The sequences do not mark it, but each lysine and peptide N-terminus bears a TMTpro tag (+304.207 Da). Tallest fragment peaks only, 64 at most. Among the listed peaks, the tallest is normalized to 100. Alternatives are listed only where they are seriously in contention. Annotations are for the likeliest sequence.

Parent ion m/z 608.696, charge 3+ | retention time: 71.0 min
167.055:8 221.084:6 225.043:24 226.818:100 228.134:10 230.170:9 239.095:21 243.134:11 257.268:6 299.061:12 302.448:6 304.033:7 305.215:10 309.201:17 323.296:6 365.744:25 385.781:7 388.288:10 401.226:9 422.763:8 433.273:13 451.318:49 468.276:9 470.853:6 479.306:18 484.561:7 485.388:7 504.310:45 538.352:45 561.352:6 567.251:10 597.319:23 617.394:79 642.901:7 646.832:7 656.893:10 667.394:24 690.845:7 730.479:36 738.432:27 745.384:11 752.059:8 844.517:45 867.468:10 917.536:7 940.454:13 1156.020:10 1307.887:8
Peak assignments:
y_1	451.318
y_2	538.352
y_3	667.394
y_4	738.432
y_5	867.468
b_1	433.273
b_2	504.310
b_3	617.394
b_4	730.479
b_5	844.517
int LN	228.134
int LE	243.134
cleaved tag	305.215
Likeliest peptide: QALLNLEAESK [0.99]
Mods: only the fixed ones; Share of listed intensity explained: 47%; Cleavages seen: 10 of 10; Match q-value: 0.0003; Precursor neutral mass: 1823.066 Da; Order not fixed by the main ion series: none

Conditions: Proteolytic enzyme: trypsin. The mass spectrometer was Orbitrap Fusion Lumos.